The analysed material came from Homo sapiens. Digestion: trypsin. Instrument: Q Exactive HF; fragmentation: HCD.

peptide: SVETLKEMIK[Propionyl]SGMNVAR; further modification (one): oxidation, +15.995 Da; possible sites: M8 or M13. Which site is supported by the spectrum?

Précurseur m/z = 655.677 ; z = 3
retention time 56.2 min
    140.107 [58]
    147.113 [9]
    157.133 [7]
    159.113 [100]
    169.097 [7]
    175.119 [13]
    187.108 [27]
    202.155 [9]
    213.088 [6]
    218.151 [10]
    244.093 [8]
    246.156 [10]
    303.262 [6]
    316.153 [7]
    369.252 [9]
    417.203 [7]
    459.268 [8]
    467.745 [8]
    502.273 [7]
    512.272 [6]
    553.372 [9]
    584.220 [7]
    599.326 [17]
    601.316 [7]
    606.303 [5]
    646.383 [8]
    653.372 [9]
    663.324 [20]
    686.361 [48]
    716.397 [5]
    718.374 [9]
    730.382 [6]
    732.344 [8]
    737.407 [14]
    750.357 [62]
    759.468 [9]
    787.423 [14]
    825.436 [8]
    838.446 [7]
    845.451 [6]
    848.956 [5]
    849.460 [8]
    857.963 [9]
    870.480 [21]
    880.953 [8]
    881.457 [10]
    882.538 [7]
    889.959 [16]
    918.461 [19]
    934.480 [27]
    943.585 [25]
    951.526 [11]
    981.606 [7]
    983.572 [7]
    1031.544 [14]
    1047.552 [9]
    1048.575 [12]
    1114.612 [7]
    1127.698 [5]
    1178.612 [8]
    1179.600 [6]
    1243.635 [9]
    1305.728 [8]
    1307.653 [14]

M13 fits y6 at 663.324, y7 at 750.357 and y8 at 934.480; the alternative, M8, fails to. Site assignment: M13 (SVETLKEMIK[Propionyl]SGM[Oxidation]NVAR).

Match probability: 90%
Peak identities: a2 at 159.113 | y7 at 750.357 | y7-CH4SO at 686.361 | b2 at 187.108 | y8 at 934.480 | y8-CH4SO at 870.480 | y6 at 663.324 | b8 at 918.461 | b10-H2O++ at 599.326 | y15++ at 889.959 | b7 at 787.423 | b9 at 1031.544 | y11 at 1307.653 | y1 at 175.119 | y15-NH3++ at 881.457 | y2 at 246.156 | y12++ at 718.374 | y15-CH4SO++ at 857.963 | y9 at 1047.552 | y4 at 459.268 | y10 at 1178.612 | y7-H2O at 732.344 | y14++ at 825.436 | y15-H2O++ at 880.953 | y8++ at 467.745 | b2-H2O at 169.097 | b4 at 417.203 | y10-CH4SO at 1114.612 | internal LKEM at 502.273 | b3 at 316.153 | b5-H2O at 512.272 | y5 at 606.303